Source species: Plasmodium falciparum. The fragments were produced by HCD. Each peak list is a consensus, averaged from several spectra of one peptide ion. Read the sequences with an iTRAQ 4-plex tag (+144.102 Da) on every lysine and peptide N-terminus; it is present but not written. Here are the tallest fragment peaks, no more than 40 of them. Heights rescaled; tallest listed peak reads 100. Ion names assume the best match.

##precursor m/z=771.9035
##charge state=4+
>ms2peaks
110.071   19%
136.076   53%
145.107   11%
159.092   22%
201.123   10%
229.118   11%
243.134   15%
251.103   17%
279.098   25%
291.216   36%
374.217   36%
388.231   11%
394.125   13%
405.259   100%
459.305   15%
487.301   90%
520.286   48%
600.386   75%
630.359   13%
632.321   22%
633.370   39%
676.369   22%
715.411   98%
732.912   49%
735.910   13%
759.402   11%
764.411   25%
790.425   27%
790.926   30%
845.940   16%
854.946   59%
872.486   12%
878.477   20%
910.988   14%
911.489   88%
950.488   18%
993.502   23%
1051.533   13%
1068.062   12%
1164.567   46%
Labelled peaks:
* 291.216 = y1 +K
* 405.259 = y2 +N
* 520.286 = y3 +D
* 633.370 = y4 +I
* 764.411 = y5 +M
* 950.488 = y6 +W
* 676.369 = y8^2 +KE
* 732.912 = y9^2 +L
* 790.425 = y10^2 +D
* 854.946 = y11^2 +E
* 911.489 = y12^2 +I
* 374.217 = b2 +TQ
* 487.301 = b3 +I
* 600.386 = b4 +I
* 715.411 = b5 +D
* 878.477 = b6 +Y
* 993.502 = b7 +D
* 1164.567 = b9 +GN
* 1068.062 = b16^2
* 388.231 = y2-NH3
* 845.940 = y11-H2O^2
* 459.305 = a3
* 201.123 = int(ID-CO)
* 229.118 = int(ID)
* 243.134 = int(IE)
* 251.103 = int(DY-CO)
* 279.098 = int(DY)
* 394.125 = int(DYD)
* 630.359 = int(EDLK)
* 136.076 = imm. Y
* 159.092 = imm. W
* 145.107 = whole tag
* 790.926 = y10^2 M+1
Best hit: TQIIDYDGNVIEDLKEWMIDNK - very strong
Modifications: only the fixed ones; Formula: C129[13C]9H218N31[15N]3O43S; Theoretical neutral mass: 3083.5851 Da; Share of listed intensity explained: 92%; Cleavages seen: 18 of 21; Source protein: Protein SEY1 homolog (SEY1, Q8ILT5); Stretches of unproven order: T1-Q2, G8-N9, K15-E16